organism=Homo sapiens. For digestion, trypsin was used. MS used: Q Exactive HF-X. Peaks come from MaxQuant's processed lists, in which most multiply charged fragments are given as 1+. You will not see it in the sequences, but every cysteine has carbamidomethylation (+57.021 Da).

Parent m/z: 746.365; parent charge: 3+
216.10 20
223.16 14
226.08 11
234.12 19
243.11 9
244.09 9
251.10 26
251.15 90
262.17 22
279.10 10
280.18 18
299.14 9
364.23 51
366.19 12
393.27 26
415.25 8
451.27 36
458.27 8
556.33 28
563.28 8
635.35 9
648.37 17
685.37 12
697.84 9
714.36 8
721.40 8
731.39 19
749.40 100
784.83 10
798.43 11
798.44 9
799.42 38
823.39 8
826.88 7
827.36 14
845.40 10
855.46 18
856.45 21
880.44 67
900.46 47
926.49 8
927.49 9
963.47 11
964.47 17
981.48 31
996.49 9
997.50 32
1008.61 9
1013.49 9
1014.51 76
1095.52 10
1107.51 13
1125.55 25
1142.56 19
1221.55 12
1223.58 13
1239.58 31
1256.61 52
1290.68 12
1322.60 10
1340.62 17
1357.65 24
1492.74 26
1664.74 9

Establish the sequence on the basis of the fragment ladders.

The precursor appears at m/z 746.365 with charge 3+; its neutral mass is 2236.073 Da.

The y ladder begins at 19.018 (water plus a proton) and is read from the C-terminus:
y? 280.18: +261.16 = a gap (residues unknown)
y? 393.27: +113.09 = L/I
y? 556.33: +163.06 = Y
y? 685.37: +129.04 = E
y? 799.42: +114.05 = N
y? 900.46: +101.04 = T
y? 1014.51: +114.05 = N
y? 1142.56: +128.05 = Q
y? 1256.61: +114.05 = N
y? 1357.65: +101.04 = T
The whole peptide (MH+) lies 879.43 above the last y ion, matching a gap (residues unknown)

b series from the N-terminal end, starting value H+ (1.007):
b2 251.15: +250.14 = possibly H + L/I
b3 364.23: +113.08 = L/I
b4 451.27: +87.04 = S
b6 635.35: +184.08 = possibly P + S
b7 749.40: +114.05 = N
b8 880.44: +131.04 = M
b9 981.48: +101.04 = T
b10 1095.52: +114.04 = N
b11 1223.58: +128.06 = Q

That gives [250.14 Da]LS[184.08 Da]NMTNQNTNEYL[261.16 Da]; these steps do not settle the rest. L is written for L/I.

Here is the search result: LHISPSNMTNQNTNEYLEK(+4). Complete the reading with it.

LH weighs 250.143, for the gap of 250.14.
PS weighs 184.085, for the gap of 184.08.
EK(+4) weighs 261.163, for the gap of 261.16.
Calculated mass 2236.073 Da; observed 2236.073 Da.

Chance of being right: 0.99
Annotated peaks: 280.18 [y2], 393.27 [y3], 556.33 [y4], 685.37 [y5], 799.42 [y6], 900.46 [y7], 1014.51 [y8], 1142.56 [y9], 1256.61 [y10], 1357.65 [y11], 251.15 [b2], 364.23 [b3], 451.27 [b4], 635.35 [b6], 749.40 [b7], 880.44 [b8], 981.48 [b9], 1095.52 [b10], 1223.58 [b11], 262.17 [y2-18], 996.49 [y8-18], 1125.55 [y9-17], 1239.58 [y10-17], 1340.62 [y11-17], 731.39 [b7-18], 963.47 [b9-18], 964.47 [b9-17], 1664.74 [b15-17], 223.16 [a2], 721.40 [a7], 216.10 [TN internal], 226.08 [NE-18 internal], 243.11 [NQ internal], 244.09 [NE internal], 299.14 [PSN internal]